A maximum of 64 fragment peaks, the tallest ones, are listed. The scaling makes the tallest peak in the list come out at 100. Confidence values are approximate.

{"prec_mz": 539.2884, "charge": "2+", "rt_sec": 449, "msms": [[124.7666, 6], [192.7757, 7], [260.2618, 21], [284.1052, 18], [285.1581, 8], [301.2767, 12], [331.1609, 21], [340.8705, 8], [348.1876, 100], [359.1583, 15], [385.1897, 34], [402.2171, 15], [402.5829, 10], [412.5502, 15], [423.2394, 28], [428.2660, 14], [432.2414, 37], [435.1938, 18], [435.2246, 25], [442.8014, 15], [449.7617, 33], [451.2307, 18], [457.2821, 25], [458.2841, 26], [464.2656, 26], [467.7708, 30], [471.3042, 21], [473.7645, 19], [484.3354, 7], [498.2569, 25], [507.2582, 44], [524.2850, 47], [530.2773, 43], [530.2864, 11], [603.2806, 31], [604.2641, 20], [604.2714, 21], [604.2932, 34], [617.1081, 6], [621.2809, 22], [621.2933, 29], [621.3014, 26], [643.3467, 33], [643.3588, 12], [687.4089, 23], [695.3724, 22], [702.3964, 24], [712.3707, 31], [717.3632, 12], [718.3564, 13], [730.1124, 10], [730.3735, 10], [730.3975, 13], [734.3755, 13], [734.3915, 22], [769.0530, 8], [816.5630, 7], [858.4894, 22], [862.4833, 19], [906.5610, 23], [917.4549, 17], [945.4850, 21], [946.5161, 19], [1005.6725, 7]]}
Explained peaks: 331.1609 y3-17, 348.1876 y3, 402.2171 int(WSK), 423.2394 y7-17^2+, 428.2660 int(KIW), 435.2246 y4, 457.2821 b5, 464.2656 b9-18^2+, 530.2864 p-18^2+, 603.2806 y5-18, 604.2714 y5-17, 621.3014 y5, 643.3588 b6, 702.3964 a7, 712.3707 b7-18, 717.3632 y6-17, 730.3975 b7, 734.3755 y6, 858.4894 b8, 862.4833 y7
Suggested sequence: GSAKIWSKSN [99%]
Mods: none | Formula: C47H76N14O15 | Calculated mass: 1076.5615 Da | Precursor error: +0.7 ppm | Share of listed intensity explained: 36% | Bonds covered: 6 of 9 | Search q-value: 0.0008 | From protein: COP9 signalosome complex subunit 7a (Cops7a, Q9CZ04) | Location: 266-275 | Neutral mass: 1076.562 Da

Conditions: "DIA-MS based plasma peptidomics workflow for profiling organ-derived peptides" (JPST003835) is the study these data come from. The material is from Mus musculus. The sample: material: liver; extract: endogenous peptide extract. Peptides analyzed as is, no protease digest. What were the spectra measured on? timsTOF HT.